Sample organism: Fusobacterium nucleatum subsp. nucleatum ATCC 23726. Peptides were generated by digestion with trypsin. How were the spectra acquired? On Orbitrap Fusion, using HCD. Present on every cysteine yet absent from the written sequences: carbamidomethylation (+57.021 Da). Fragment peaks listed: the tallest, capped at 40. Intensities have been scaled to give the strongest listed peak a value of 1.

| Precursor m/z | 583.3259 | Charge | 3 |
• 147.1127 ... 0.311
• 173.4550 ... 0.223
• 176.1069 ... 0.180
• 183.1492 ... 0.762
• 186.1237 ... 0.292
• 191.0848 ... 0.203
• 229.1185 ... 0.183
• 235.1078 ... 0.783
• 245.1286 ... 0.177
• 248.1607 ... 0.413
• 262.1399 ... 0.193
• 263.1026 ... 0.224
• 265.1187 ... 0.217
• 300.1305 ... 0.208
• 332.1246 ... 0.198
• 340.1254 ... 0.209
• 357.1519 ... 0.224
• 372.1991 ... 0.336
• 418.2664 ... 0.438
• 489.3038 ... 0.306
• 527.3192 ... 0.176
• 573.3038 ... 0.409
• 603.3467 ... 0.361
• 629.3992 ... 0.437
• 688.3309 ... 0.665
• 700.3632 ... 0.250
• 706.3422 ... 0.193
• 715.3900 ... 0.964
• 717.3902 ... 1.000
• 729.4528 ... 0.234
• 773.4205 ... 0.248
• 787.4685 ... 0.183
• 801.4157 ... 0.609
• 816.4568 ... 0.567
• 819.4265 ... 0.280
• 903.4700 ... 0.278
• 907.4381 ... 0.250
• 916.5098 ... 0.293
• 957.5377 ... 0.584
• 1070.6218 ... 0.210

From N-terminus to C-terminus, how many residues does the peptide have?
It has 16 residues.

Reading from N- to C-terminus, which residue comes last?
Lysine, symbol K.

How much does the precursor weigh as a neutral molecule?
1746.956 Da, calculated as (m/z − 1.00728) × 3.

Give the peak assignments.
147.1127 y1, 248.1607 y2, 418.2664 y4, 489.3038 y5, 603.3467 y6, 717.3902 y7, 816.4568 y8, 706.3422 b6, 819.4265 b7, 700.3632 y7-17, 332.1246 b3-18, 688.3309 b6-18, 265.1187 a2, 186.1237 int GK, 229.1185 int ID, 300.1305 int NNA, 357.1519 int NNAG

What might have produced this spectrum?
  EYGKIDILVNNAGITK (99%)

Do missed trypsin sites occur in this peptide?
Yes; the enzyme missed 1, after K4.

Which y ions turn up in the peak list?
y1, y2, y4, y5, y6, y7 and y8.

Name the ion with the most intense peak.
m/z 717.3902 is labelled y7, which refers to the last 7 residues (NNAGITK), charge 1+.